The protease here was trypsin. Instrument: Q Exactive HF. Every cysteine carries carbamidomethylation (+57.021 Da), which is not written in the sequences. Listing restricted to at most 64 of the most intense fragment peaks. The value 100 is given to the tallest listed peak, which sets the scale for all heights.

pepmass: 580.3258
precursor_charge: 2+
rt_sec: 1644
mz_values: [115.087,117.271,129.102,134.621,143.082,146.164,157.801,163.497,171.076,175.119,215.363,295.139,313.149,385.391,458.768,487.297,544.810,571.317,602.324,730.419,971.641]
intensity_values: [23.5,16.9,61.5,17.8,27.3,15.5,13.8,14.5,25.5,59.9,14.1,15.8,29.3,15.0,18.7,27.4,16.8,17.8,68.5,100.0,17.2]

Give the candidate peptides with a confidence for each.
AATSVKDLAQR, 0.99

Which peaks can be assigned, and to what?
{"y6": 730.419, "y5": 602.324, "y1": 175.119, "b4-H2O": 313.149, "y4": 487.297, "b2": 143.082, "a2": 115.087, "y8^2": 458.768, "prec-H2O^2": 571.317, "y10^2": 544.810}